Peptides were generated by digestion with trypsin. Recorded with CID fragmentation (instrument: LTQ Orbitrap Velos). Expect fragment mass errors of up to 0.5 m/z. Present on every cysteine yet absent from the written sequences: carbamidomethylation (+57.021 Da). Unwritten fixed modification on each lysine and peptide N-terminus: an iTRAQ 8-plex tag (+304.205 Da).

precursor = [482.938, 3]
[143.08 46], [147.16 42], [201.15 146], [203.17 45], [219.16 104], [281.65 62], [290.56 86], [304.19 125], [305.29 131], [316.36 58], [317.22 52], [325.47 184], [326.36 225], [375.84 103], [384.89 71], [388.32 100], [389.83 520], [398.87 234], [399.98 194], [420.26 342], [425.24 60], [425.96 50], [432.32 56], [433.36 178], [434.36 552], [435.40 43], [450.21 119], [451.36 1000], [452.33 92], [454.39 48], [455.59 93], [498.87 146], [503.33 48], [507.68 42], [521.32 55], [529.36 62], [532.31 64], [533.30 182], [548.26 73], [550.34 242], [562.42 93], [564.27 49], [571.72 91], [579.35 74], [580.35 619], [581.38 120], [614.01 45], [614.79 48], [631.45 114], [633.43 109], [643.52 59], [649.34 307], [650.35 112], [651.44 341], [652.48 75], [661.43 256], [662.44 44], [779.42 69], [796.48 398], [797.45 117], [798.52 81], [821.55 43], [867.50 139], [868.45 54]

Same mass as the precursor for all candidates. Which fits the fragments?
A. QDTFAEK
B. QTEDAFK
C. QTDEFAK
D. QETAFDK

Selected: A, QDTFAEK.

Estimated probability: 99%
Assigned peaks:
y1 451.36
y2 580.35
y3 651.44
y3(2+) 326.36
y5(2+) 450.21
b2 548.26
b3 649.34
b4 796.48
b4(2+) 398.87
b5 867.50
b5(2+) 434.36
y2-H2O 562.42
y3-H2O 633.43
b3-H2O 631.45
b4-NH3 779.42
b4-H2O(2+) 389.83
b5-H2O(2+) 425.24
b1 or y1-H2O 433.36
b6(2+) or y6-H2O(2+) 498.87
y1 13C 452.33
y2 13C 581.38
b3 13C 650.35
y3 13C 652.48
b4 13C 797.45
b5 13C 868.45